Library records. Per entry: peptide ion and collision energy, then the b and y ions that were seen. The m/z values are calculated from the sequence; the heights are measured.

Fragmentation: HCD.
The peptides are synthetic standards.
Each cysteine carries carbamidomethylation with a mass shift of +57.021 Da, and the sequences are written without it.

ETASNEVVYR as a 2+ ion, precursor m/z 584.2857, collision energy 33
m_z:175.119 I:37 assignment:y1; m_z:231.098 I:11 assignment:b2; m_z:338.182 I:52 assignment:y2; m_z:437.251 I:74 assignment:y3
m_z:536.319 I:71 assignment:y4; m_z:665.362 I:63 assignment:y5; m_z:779.405 I:62 assignment:y6; m_z:866.437 I:100 assignment:y7
m_z:937.474 I:87 assignment:y8

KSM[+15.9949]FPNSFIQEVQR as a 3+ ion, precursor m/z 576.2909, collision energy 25
m_z:175.119 I:9 assignment:y1; m_z:303.178 I:9 assignment:y2; m_z:330.177 I:7 assignment:y5^2; m_z:361.171 I:3 assignment:b6^2
m_z:363.170 I:3 assignment:b3; m_z:386.719 I:10 assignment:y6^2; m_z:402.246 I:19 assignment:y3; m_z:404.687 I:12 assignment:b7^2
m_z:460.253 I:2 assignment:y7^2; m_z:478.221 I:3 assignment:b8^2; m_z:510.238 I:11 assignment:b4; m_z:531.289 I:40 assignment:y4
m_z:534.763 I:6 assignment:b9^2; m_z:598.792 I:1 assignment:b10^2; m_z:609.317 I:4 assignment:y10^2; m_z:659.347 I:100 assignment:y5
m_z:663.313 I:2 assignment:b11^2; m_z:721.334 I:11 assignment:b6; m_z:772.431 I:42 assignment:y6; m_z:808.366 I:23 assignment:b7
m_z:919.500 I:4 assignment:y7; m_z:955.434 I:40 assignment:b8; m_z:1006.532 I:3 assignment:y8; m_z:1068.518 I:9 assignment:b9

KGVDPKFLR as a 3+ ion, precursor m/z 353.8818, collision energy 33
m_z:175.119 I:26 assignment:y1; m_z:186.124 I:2 assignment:b2; m_z:282.187 I:6 assignment:y4^2; m_z:285.192 I:7 assignment:b3
m_z:288.203 I:11 assignment:y2; m_z:313.187 I:2 assignment:b6^2; m_z:330.713 I:47 assignment:y5^2; m_z:400.219 I:41 assignment:b4
m_z:435.271 I:100 assignment:y3; m_z:466.272 I:1 assignment:y8^2; m_z:563.366 I:75 assignment:y4; m_z:660.419 I:4 assignment:y5

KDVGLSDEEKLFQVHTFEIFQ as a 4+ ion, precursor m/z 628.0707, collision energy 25
m_z:147.076 I:99 assignment:y1; m_z:294.145 I:34 assignment:y2; m_z:513.303 I:1 assignment:b5; m_z:607.817 I:2 assignment:b11^2
m_z:609.648 I:2 assignment:b16^3; m_z:658.670 I:4 assignment:b17^3; m_z:681.351 I:1 assignment:b12^2; m_z:701.685 I:96 assignment:b18^3
m_z:715.362 I:1 assignment:b7; m_z:739.379 I:100 assignment:b19^3; m_z:788.402 I:20 assignment:b20^3; m_z:794.914 I:1 assignment:b14^2
m_z:863.444 I:1 assignment:b15^2; m_z:987.502 I:1 assignment:b17^2; m_z:1052.023 I:16 assignment:b18^2; m_z:1108.565 I:19 assignment:b19^2

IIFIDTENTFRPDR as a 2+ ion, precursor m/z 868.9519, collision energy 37
m_z:175.119 I:85 assignment:y1; m_z:227.175 I:100 assignment:b2; m_z:374.244 I:24 assignment:b3; m_z:387.199 I:33 assignment:y3
m_z:453.233 I:16 assignment:y7^2; m_z:568.278 I:73 assignment:y9^2; m_z:682.334 I:9 assignment:y11^2; m_z:755.868 I:32 assignment:y12^2
m_z:812.410 I:15 assignment:y13^2; m_z:1250.576 I:7 assignment:y10; m_z:1562.785 I:8 assignment:b13

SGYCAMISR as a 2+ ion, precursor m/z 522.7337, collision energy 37
m_z:145.061 I:7 assignment:b2; m_z:175.119 I:19 assignment:y1; m_z:262.151 I:19 assignment:y2; m_z:308.124 I:10 assignment:b3
m_z:369.175 I:5 assignment:y6^2; m_z:375.235 I:20 assignment:y3; m_z:468.155 I:1 assignment:b4; m_z:506.276 I:44 assignment:y4
m_z:539.192 I:1 assignment:b5; m_z:577.313 I:87 assignment:y5; m_z:737.343 I:100 assignment:y6; m_z:900.407 I:11 assignment:y7
m_z:957.428 I:4 assignment:y8

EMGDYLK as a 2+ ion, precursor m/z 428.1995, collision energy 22
m_z:147.113 I:19 assignment:y1; m_z:260.197 I:13 assignment:y2; m_z:261.090 I:2 assignment:b2; m_z:298.158 I:4 assignment:y5^2
m_z:363.678 I:7 assignment:y6^2; m_z:423.260 I:23 assignment:y3; m_z:538.287 I:7 assignment:y4; m_z:595.309 I:100 assignment:y5
m_z:726.349 I:4 assignment:y6

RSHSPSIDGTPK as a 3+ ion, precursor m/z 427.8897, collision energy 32
m_z:147.113 I:13 assignment:y1; m_z:191.103 I:40 assignment:b3^2; m_z:234.619 I:34 assignment:b4^2; m_z:244.140 I:10 assignment:b2
m_z:244.166 I:100 assignment:y2; m_z:283.146 I:9 assignment:b5^2; m_z:326.662 I:32 assignment:b6^2; m_z:345.213 I:4 assignment:y3
m_z:381.199 I:76 assignment:b3; m_z:383.204 I:4 assignment:b7^2; m_z:402.235 I:16 assignment:y4; m_z:407.719 I:33 assignment:y8^2
m_z:440.717 I:16 assignment:b8^2; m_z:468.231 I:62 assignment:b4; m_z:469.228 I:24 assignment:b9^2; m_z:517.262 I:33 assignment:y5
m_z:519.752 I:2 assignment:b10^2; m_z:630.346 I:22 assignment:y6; m_z:652.316 I:18 assignment:b6; m_z:717.378 I:42 assignment:y7
m_z:765.400 I:3 assignment:b7; m_z:814.430 I:20 assignment:y8; m_z:880.427 I:2 assignment:b8; m_z:901.463 I:2 assignment:y9
m_z:937.449 I:5 assignment:b9

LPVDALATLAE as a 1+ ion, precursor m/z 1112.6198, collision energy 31
m_z:211.144 I:8 assignment:b2; m_z:219.098 I:3 assignment:y2; m_z:310.213 I:7 assignment:b3; m_z:332.182 I:1 assignment:y3
m_z:425.239 I:22 assignment:b4; m_z:433.229 I:1 assignment:y4; m_z:496.277 I:100 assignment:b5; m_z:609.361 I:37 assignment:b6
m_z:680.398 I:24 assignment:b7; m_z:781.445 I:17 assignment:b8; m_z:894.529 I:5 assignment:b9; m_z:965.567 I:3 assignment:b10

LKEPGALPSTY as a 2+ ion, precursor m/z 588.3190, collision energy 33
m_z:182.081 I:80 assignment:y1; m_z:242.186 I:30 assignment:b2; m_z:283.129 I:73 assignment:y2; m_z:355.216 I:6 assignment:b7^2
m_z:370.161 I:9 assignment:y3; m_z:371.229 I:46 assignment:b3; m_z:403.742 I:6 assignment:b8^2; m_z:467.214 I:100 assignment:y4
m_z:580.298 I:17 assignment:y5; m_z:596.340 I:42 assignment:b6; m_z:709.424 I:86 assignment:b7; m_z:805.409 I:16 assignment:y8
m_z:893.509 I:17 assignment:b9; m_z:934.452 I:3 assignment:y9; m_z:994.557 I:12 assignment:b10

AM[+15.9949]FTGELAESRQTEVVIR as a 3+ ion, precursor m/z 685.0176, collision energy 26
m_z:175.119 I:2 assignment:y1; m_z:219.080 I:15 assignment:b2; m_z:366.148 I:5 assignment:b3; m_z:467.196 I:2 assignment:b4
m_z:544.315 I:4 assignment:y9^2; m_z:608.836 I:3 assignment:y10^2; m_z:644.354 I:6 assignment:y11^2; m_z:700.896 I:7 assignment:y12^2
m_z:765.418 I:5 assignment:y13^2; m_z:793.928 I:26 assignment:y14^2; m_z:844.452 I:39 assignment:y15^2; m_z:917.987 I:100 assignment:y16^2

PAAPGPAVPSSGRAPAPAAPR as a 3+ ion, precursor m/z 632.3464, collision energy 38
m_z:169.097 I:82 assignment:b2; m_z:175.119 I:4 assignment:y1; m_z:240.134 I:28 assignment:b3; m_z:256.153 I:2 assignment:y5^2
m_z:272.172 I:5 assignment:y2; m_z:337.187 I:2 assignment:b4; m_z:511.299 I:4 assignment:y5; m_z:569.310 I:3 assignment:y12^2
m_z:608.825 I:3 assignment:b14^2; m_z:617.836 I:97 assignment:y13^2; m_z:667.370 I:16 assignment:y14^2; m_z:679.389 I:9 assignment:y7
m_z:702.889 I:13 assignment:y15^2; m_z:750.426 I:7 assignment:y8; m_z:751.415 I:32 assignment:y16^2; m_z:779.926 I:53 assignment:y17^2
m_z:828.452 I:100 assignment:y18^2; m_z:863.971 I:13 assignment:y19^2; m_z:899.490 I:12 assignment:y20^2; m_z:1216.643 I:2 assignment:b14
m_z:1234.665 I:6 assignment:y13

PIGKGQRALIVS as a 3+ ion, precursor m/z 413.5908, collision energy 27
m_z:106.050 I:27 assignment:y1; m_z:205.118 I:9 assignment:y2; m_z:211.144 I:10 assignment:b2; m_z:268.166 I:2 assignment:b3
m_z:404.743 I:4 assignment:b8^2; m_z:461.285 I:64 assignment:b9^2; m_z:514.814 I:1 assignment:y10^2; m_z:517.827 I:100 assignment:b10^2
m_z:567.361 I:11 assignment:b11^2; m_z:921.563 I:4 assignment:b9; m_z:1034.647 I:3 assignment:b10